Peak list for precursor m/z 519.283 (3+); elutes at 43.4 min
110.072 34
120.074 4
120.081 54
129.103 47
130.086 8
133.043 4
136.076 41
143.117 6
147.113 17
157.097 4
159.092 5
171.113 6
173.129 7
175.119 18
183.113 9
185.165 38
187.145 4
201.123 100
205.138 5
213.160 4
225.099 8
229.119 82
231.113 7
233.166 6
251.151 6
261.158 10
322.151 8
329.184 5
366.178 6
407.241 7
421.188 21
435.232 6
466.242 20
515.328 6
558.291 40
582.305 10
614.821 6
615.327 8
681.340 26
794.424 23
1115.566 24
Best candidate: VEVLPSHLFLC(cam)NK (99%)
Modified residues: carbamidomethylation on C11; Molecular formula: C71H114N18O19S; Explained intensity: 80%; Taxon: Mus musculus; Stretches of unproven order: V1-E2, P5-S6, F9-L10
Ions assigned:
y(1)	147.113
y(2)	261.158
y(3)	421.188
y(5)	681.340
y(6)	794.424
y(7)++	466.242
y(9)	1115.566
y(9)++	558.291
y(10)++	614.821
b(2)	229.119
y(1)-H2O	129.103
y(1)-NH3	130.086
a(2)	201.123
VL-CO internal	185.165
VL internal	213.160
SH internal	225.099
HL internal	251.151
PSH internal	322.151
PSHLF internal	582.305
immonium H	110.072
immonium F	120.081
immonium C(cam)	133.043
y(10)++ iso1	615.327

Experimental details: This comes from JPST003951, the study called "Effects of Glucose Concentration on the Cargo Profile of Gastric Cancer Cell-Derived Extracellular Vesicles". The analysed material came from Mus musculus. Recorded for this sample: strain: GAN-KP gastric cancer cells; material: extracellular vesicles from conditioned medium. The digesting enzyme was trypsin. Recorded on Q Exactive.